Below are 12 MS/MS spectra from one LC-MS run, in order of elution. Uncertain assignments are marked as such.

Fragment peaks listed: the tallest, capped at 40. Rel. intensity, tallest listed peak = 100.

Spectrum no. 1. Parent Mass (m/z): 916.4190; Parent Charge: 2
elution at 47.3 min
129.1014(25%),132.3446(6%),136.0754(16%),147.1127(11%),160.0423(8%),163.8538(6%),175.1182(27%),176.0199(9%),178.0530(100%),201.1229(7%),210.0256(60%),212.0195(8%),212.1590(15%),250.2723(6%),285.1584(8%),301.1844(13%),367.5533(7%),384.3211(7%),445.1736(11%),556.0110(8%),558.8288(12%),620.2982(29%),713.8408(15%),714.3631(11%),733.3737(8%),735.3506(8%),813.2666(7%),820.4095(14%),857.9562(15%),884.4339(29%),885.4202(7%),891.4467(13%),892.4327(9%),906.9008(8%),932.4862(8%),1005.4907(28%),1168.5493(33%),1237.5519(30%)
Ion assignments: y1 +R at 175.1182; y6 at 620.2982; y7 +I at 733.3737; y8 +S at 820.4095; y9 +A at 891.4467; y10 +N at 1005.4907; y11 +Y at 1168.5493; precursor-H2O^2 at 906.9008; imm Y at 136.0754
Assignment: TGFNQDYNASISGATER via the M+1 peak [90%]

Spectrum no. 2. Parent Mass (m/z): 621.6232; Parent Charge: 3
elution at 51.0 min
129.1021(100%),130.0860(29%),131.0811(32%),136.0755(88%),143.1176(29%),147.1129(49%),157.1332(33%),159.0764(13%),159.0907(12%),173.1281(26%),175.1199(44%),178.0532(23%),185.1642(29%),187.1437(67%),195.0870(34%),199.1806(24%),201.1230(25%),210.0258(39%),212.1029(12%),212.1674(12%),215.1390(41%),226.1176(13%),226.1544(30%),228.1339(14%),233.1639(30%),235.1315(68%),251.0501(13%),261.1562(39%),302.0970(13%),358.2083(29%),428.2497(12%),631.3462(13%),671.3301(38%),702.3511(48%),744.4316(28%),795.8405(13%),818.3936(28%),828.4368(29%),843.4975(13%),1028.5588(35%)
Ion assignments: y1 +K at 147.1129; y2 +N at 261.1562; y2^2 at 131.0811; y3 +P at 358.2083; y6 +PDT at 671.3301; y7 +F at 818.3936; y13^2 at 795.8405; b2 +SA at 159.0764; y1-H2O at 129.1021; y1-NH3 at 130.0860
Assignment: SAIC[Carbamidomethyl]FEAQHFPDTPNK via the M+1 peak [90%]

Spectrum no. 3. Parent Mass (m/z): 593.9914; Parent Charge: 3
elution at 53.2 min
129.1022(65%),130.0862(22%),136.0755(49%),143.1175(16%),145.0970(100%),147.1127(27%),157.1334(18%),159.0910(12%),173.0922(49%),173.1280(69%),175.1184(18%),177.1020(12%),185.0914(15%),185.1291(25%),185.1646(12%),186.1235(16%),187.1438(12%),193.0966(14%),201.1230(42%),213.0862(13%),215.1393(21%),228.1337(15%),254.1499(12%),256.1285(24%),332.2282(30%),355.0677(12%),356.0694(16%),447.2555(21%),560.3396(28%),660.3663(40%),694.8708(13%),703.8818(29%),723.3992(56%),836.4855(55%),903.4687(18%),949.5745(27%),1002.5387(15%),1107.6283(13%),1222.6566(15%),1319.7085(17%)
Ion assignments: y1 +K at 147.1127; y3 +GK at 332.2282; y4 +D at 447.2555; y5 +I at 560.3396; y6 +Y at 723.3992; y7 +L at 836.4855; y8 +I at 949.5745; y10 +GT at 1107.6283; y11 +D at 1222.6566; y12 +P at 1319.7085; y12^2 at 660.3663; y13^2 +S at 703.8818; b2 +TA at 173.0922; y1-H2O at 129.1022; y1-NH3 at 130.0862; y13-H2O^2 at 694.8708; b3-H2O at 256.1285; a2 at 145.0970; int TV-CO at 173.1280; int SP at 185.0914; int GK at 186.1235; int TI-CO at 187.1438; int TV at 201.1230; int PD at 213.0862; int TI at 215.1393; imm Y at 136.0755
Assignment: TATVSPDGTILYIDGKK via the M+1 peak [99%]

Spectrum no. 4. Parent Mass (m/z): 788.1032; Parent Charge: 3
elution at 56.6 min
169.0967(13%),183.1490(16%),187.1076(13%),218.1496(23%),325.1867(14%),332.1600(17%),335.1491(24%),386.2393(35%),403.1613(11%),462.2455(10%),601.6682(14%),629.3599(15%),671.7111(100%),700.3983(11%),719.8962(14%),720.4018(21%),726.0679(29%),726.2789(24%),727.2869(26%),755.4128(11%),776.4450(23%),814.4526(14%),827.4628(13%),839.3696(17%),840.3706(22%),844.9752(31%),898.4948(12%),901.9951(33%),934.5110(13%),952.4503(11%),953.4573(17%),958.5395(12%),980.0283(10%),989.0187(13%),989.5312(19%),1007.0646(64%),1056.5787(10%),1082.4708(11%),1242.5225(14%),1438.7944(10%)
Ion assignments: y2 +AK at 218.1496; y4 +PA at 386.2393; y9 at 827.4628; y14 at 1438.7944; y14^2 at 719.8962; y15^2 +I at 776.4450; y16^2 +H at 844.9752; y17^2 +N at 901.9951; y18^2 +I at 958.5395; y19^2 +P at 1007.0646; y19^3 at 671.7111; y20^3 +Y at 726.0679; b2 +VS at 187.1076; b2-H2O at 169.0967; b3-H2O at 332.1600; b18-H2O^2 at 980.0283; int PIN at 325.1867; int PINH at 462.2455; y14^2 isotope at 720.4018
Assignment: VSYPINHIQN[Deamidated]IVRPVSSAPAAK [65%] / VSYPINHIQ[Deamidated]NIVRPVSSAPAAK [20%]
Same sequence; the site is what is uncertain.

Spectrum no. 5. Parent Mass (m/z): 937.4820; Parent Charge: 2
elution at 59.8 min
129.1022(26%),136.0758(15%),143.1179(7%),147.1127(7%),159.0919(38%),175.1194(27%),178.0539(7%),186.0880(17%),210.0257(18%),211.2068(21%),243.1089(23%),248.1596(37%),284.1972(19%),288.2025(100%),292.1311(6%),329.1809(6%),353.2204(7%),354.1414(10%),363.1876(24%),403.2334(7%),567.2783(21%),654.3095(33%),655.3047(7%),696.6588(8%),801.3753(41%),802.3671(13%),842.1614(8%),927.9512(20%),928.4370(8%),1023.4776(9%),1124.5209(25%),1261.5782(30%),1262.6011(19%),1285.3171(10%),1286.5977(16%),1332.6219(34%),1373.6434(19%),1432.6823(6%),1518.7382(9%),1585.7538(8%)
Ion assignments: y1 +R at 175.1194; y2 +I at 288.2025; y3 +D at 403.2334; y8 at 1023.4776; y9 +T at 1124.5209; y10 +H at 1261.5782; y11 +A at 1332.6219; y13 +SV at 1518.7382; b3 +GIL at 284.1972; b15 at 1585.7538; a2 at 143.1179; int ASVA at 329.1809; imm Y at 136.0758
Assignment: GILASVAHTQAEYEDIR via the M+1 peak [99%]

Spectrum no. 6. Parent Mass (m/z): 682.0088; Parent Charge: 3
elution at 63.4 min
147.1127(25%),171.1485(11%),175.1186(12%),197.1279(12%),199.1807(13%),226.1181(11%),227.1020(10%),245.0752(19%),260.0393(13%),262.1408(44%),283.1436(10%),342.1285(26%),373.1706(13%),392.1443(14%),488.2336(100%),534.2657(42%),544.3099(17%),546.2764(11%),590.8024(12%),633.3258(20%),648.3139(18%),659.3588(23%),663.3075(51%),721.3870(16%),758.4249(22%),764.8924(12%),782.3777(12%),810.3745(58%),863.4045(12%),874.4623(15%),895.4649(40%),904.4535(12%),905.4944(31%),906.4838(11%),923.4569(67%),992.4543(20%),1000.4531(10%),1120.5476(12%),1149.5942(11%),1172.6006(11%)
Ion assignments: y1 +K at 147.1127; y2 +D at 262.1408; y4 +PE at 488.2336; y7 +DFI at 863.4045; y8 +E at 992.4543; y9 +K at 1120.5476; b4 at 534.2657; b5 +E at 663.3075; b6 +F at 810.3745; b7 +I at 923.4569; b9^2 +KE at 590.8024; b10^2 +D at 648.3139; y3-H2O at 373.1706; a6 at 782.3777; a7 at 895.4649; int PE at 227.1020; int DE at 245.0752; int PED at 342.1285; int DEF at 392.1443
Assignment: RVYDEFIKEDFIPEDK via the M+1 peak [99%]

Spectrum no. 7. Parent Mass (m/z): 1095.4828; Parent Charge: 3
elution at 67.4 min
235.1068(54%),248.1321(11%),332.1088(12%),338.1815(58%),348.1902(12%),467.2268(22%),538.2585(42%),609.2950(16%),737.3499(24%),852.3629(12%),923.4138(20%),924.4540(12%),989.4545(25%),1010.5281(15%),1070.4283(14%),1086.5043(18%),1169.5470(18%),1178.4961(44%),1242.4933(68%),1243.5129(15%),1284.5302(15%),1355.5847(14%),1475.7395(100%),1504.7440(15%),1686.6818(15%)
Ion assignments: y2 +YR at 338.1815; y3 +E at 467.2268; y4 +A at 538.2585; y5 +A at 609.2950; y6 +Q at 737.3499; y8 +AD at 923.4138; y11 +GDM[Oxidation] at 1242.4933; y12 +L at 1355.5847; y15 +TDD at 1686.6818; b2 +AY at 235.1068; b3 +I at 348.1902; b11 at 1284.5302; y11-CH4SO at 1178.4961; int TDD at 332.1088
Assignment: AYIYNDEKGDDITVTDDLGDM[Oxidation]ADQAAEYR via the M+1 peak [90%]

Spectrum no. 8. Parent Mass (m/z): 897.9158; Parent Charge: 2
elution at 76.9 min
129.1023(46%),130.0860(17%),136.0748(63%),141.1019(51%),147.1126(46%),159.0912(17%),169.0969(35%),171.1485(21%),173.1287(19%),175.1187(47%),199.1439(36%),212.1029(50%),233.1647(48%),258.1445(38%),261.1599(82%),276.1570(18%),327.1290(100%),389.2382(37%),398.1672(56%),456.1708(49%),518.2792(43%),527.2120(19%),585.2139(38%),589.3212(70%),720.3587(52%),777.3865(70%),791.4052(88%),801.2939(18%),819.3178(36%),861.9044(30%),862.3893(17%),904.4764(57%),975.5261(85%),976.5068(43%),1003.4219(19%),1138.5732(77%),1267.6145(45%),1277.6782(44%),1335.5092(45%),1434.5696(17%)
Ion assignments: y1 +K at 147.1126; y2 +E at 276.1570; y3 +L at 389.2382; y4 +E at 518.2792; y5 +A at 589.3212; y6 +M at 720.3587; y7 +A at 791.4052; y8 +I at 904.4764; y9 +A at 975.5261; y10 +Y at 1138.5732; y11 +E at 1267.6145; y15^2 at 861.9044; b2 +AP at 169.0969; b4 +ND at 398.1672; b5 +E at 527.2120; b7 +EY at 819.3178; b9 +AI at 1003.4219; y1-H2O at 129.1023; y1-NH3 at 130.0860; y2-H2O at 258.1445; b7-H2O at 801.2939; a2 at 141.1019; int PN at 212.1029; int PND at 327.1290; int PNDE at 456.1708; int PNDEE at 585.2139; imm Y at 136.0748
Assignment: APNDEEYAIAMAELEK via the M+1 peak [90%]

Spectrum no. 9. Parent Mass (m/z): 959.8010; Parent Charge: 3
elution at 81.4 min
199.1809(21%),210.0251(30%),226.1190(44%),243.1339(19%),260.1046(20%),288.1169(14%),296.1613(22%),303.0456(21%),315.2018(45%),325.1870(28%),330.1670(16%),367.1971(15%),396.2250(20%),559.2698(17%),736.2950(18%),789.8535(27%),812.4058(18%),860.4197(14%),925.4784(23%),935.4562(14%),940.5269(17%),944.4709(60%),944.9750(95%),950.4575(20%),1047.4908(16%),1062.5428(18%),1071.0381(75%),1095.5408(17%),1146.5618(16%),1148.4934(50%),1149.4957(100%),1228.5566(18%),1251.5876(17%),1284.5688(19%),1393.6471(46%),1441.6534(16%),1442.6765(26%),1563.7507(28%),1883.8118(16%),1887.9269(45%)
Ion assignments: y3 +PAK at 315.2018; y7 at 812.4058; y12 at 1393.6471; y14 +AV at 1563.7507; y17 +PQV at 1887.9269; y17^2 at 944.4709; y20^2 +PGV at 1071.0381; b2 +VC[Carbamidomethyl] at 260.1046; b6 at 736.2950; y17-H2O^2 at 935.4562; int DTA at 288.1169; int VPQ at 325.1870; y17^2 isotope at 944.9750
Assignment: VC[Carbamidomethyl]SELM[Oxidation]PGVPQVAVFDTAFHQTMPAK via the M+1 peak [90%]

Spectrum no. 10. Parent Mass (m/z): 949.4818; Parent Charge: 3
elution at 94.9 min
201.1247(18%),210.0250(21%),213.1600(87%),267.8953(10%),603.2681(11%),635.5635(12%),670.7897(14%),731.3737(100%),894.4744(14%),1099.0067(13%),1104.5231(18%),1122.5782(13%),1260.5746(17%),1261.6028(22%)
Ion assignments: y6 at 731.3737; y9 +NC[Carbamidomethyl]V at 1104.5231; y21^2 at 1260.5746; b2 +VL at 213.1600; int SL at 201.1247
Assignment: VLIPDSLKEWGFENINC[Carbamidomethyl]VPEQMVK via the M+1 peak [55%]

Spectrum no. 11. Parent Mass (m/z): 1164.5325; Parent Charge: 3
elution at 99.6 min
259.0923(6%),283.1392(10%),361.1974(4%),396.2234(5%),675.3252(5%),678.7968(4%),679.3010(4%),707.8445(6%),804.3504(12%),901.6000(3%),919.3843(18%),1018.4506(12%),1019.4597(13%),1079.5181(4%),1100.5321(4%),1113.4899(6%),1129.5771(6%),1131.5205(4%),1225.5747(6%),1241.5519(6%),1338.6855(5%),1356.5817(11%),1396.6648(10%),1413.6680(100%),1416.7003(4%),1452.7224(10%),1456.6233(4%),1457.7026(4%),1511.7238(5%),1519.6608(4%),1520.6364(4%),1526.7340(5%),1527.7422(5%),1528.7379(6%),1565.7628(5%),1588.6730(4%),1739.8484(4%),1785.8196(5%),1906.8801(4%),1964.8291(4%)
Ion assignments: y2 +WR at 361.1974; y5 +ANE at 675.3252; y6 +E at 804.3504; y7 +D at 919.3843; y8 +V at 1018.4506; y9 +L at 1131.5205; y12 +PAN at 1413.6680; y13 +I at 1526.7340; b9 at 1113.4899; b11 +GA at 1241.5519; b12 +D at 1356.5817; b12^2 at 678.7968; b13 +Y at 1519.6608; y12-NH3 at 1396.6648; b14-H2O at 1588.6730; int EE at 259.0923; int PAN at 283.1392; int IPAN at 396.2234; b12^2 isotope at 679.3010; y8 isotope at 1019.4597; y13 isotope at 1527.7422; y13 2nd isotope at 1528.7379
Assignment: AILWHDETM[Oxidation]GADYSVEEIPANLVDEANEWR via the M+2 peak [85%]

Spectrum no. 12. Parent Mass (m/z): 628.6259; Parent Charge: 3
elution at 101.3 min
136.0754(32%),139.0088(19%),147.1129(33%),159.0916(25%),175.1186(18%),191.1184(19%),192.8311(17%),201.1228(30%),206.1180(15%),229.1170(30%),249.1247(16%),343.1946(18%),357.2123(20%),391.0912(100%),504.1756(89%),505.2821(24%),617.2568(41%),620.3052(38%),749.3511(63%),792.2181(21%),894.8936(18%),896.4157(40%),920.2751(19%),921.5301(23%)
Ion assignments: y1 +K at 147.1129; y4 +MQV at 505.2821; y5 +D at 620.3052; y6 +E at 749.3511; y7 +F at 896.4157; b3 +DC[Carbamidomethyl]D at 391.0912; b4 +L at 504.1756; b5 +I at 617.2568; y3-NH3 at 357.2123; int DL-CO at 201.1228; int DL at 229.1170
Assignment: DC[Carbamidomethyl]DLIVEAAFEDMQVK via the M+1 peak [99%]

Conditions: The sample: organism: human gut metagenome; material: feces; clinical group: healthy; extract: protein fraction from sequential DNA/RNA/protein extraction, in-gel tryptic digest. Proteolytic enzyme: trypsin. The spectra were recorded on Q Exactive HF.